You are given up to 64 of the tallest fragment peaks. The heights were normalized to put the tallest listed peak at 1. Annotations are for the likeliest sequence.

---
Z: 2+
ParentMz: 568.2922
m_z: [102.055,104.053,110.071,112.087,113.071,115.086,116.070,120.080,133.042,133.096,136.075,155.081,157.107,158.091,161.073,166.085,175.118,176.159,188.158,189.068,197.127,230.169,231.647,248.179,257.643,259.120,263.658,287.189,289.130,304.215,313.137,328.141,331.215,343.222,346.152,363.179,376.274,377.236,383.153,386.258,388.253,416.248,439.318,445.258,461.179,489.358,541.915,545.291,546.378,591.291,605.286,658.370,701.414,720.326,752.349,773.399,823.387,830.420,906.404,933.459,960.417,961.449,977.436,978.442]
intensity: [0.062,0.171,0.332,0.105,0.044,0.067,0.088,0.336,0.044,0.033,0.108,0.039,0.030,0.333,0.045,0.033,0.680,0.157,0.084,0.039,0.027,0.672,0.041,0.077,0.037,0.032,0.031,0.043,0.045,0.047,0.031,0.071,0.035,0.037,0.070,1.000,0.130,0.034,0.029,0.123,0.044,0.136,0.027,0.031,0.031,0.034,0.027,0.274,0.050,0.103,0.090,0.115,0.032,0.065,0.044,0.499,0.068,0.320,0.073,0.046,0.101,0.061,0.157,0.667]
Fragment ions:
mz,ion
175.118,y1
363.179,y3
591.291,y5
720.326,y6
416.248,b1
545.291,b2
658.370,b3
773.399,b4
830.420,b5
961.449,b6
157.107,y1-H2O
158.091,y1-NH3
289.130,y2-NH3
346.152,y3-NH3
461.179,y4-NH3
388.253,a1
161.073,internal GM-CO
189.068,internal GM
102.055,Imm-E
104.053,Imm-M
112.087,Imm-R-NH3
230.169,intact tag
Best match: [+229.1629]-WELDGMR (almost certain)
Formula: C47[13C]4H79N12[15N]O14S | Calculated monoisotopic mass: 1134.5695 Da | Intensity explained: 57% | Protein match: Uncharacterized protein (NEMVEDRAFT_v1g242327, A7S280)

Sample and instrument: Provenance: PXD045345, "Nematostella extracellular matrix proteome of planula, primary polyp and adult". The sample was obtained from Nematostella vectensis. Digested with trypsin. Acquisition instrument: Q Exactive.